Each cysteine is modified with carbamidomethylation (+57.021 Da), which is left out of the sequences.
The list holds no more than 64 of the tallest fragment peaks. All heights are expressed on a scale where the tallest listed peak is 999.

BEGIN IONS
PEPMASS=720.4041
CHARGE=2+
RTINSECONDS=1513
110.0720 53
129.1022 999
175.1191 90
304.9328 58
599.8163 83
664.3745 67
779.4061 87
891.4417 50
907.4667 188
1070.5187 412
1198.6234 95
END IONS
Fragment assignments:
y1 175.1191
y5 664.3745
y6 779.4061
y7 907.4667
y8 1070.5187
y9 1198.6234
y9^2 599.8163
Hits: {"LKKYQDNYIVR": "99%"}
Mods: none; Elemental formula: C66H106N18O18; Monoisotopic mass: 1438.7932 Da; Precursor mass error: +0.3 ppm; Matched intensity: 47%; Backbone bonds with an ion: 6 of 10; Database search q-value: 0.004; Source protein: phosphoenolpyruvate carboxykinase (GTP) (DPMN_174514, A0A9D4E6I1); Species: Dreissena polymorpha; Residues whose order the peaks leave open: L1-K2, N7-V10

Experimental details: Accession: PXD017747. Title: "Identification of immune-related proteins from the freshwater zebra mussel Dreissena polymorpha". Sample source (organism): Dreissena polymorpha. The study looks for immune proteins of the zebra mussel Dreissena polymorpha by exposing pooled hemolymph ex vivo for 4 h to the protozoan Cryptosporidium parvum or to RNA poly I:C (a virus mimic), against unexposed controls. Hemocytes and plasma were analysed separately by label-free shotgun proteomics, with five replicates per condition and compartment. The sample was digested using trypsin. Data acquired on Q Exactive HF.